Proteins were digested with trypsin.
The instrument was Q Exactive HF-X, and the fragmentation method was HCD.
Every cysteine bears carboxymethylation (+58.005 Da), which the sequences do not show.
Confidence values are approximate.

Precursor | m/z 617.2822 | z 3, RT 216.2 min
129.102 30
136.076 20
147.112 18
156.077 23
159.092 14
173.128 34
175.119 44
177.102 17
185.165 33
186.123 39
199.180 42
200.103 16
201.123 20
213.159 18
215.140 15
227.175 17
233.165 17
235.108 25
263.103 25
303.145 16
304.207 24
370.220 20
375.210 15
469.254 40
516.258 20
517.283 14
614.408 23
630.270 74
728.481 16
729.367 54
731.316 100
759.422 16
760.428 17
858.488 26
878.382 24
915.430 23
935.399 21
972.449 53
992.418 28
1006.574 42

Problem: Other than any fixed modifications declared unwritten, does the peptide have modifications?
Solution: No modification to report.

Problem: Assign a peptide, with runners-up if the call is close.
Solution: NVRFPDEGGFTCFFR
Reliability: near certain
Runners-up: none close

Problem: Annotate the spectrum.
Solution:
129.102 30 ?
136.076 20 ?
147.112 18 ?
156.077 23 ?
159.092 14 ?
173.128 34 ?
175.119 44 y1
177.102 17 b3-17^2
185.165 33 ?
186.123 39 a2
199.180 42 ?
200.103 16 ?
201.123 20 ?
213.159 18 ?
215.140 15 ?
227.175 17 ?
233.165 17 ?
235.108 25 ?
263.103 25 ?
303.145 16 ?
304.207 24 ?
370.220 20 b3
375.210 15 ?
469.254 40 y3
516.258 20 int RFPD
517.283 14 b4
614.408 23 ?
630.270 74 y4
728.481 16 ?
729.367 54 b6
731.316 100 y5
759.422 16 ?
760.428 17 ?
858.488 26 ?
878.382 24 y6
915.430 23 b8
935.399 21 y7
972.449 53 b9
992.418 28 y8
1006.574 42 ?

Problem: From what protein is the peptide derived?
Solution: Myelin-oligodendrocyte glycoprotein (MOG, Q29ZQ1, Callithrix jacchus), residues 114 to 128.

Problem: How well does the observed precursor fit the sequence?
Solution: m/z (calc) = 617.2824; error = -0.3 ppm.